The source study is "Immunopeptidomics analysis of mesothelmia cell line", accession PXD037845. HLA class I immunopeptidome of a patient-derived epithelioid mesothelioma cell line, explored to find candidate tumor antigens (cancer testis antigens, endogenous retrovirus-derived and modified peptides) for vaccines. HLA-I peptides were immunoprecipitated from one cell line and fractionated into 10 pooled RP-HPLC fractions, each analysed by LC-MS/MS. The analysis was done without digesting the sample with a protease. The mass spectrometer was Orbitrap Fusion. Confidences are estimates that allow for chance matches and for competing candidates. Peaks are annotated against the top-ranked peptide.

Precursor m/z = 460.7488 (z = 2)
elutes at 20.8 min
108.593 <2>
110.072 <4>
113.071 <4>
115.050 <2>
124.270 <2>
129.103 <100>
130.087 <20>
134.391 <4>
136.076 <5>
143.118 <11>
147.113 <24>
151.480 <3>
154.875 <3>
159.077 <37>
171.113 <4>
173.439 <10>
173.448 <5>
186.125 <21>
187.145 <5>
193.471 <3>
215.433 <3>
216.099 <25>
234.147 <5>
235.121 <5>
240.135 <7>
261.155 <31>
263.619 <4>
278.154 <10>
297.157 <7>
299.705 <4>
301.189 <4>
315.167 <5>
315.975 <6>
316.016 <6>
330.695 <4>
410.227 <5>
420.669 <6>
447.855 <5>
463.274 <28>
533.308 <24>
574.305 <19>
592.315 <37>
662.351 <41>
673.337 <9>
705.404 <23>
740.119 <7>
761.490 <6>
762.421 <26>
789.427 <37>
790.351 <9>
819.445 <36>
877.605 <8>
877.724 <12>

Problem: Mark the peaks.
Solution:
m/z 147.113: y1
m/z 278.154: y2
m/z 463.274: y4
m/z 592.315: y5
m/z 705.404: y6
m/z 762.421: y7
m/z 819.445: y8
m/z 410.227: y8 2+
m/z 159.077: b2
m/z 216.099: b3
m/z 129.103: y1-H2O
m/z 130.087: y1-NH3
m/z 574.305: y5-H2O
m/z 297.157: EGK-H2O internal
m/z 315.167: EGK internal

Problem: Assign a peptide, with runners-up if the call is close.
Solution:
1. TGGLEGKMK (confident, 99%)

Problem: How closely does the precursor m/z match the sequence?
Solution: The theoretical m/z is 460.7471, which gives an error of +3.6 ppm.

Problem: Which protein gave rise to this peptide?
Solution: Neuroblast differentiation-associated protein AHNAK (AHNAK, Q09666), residues 476 to 484.

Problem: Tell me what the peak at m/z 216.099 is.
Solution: The peak at m/z 216.099 is the ion b3, which here means the first 3 residues (TGG), charge 1+.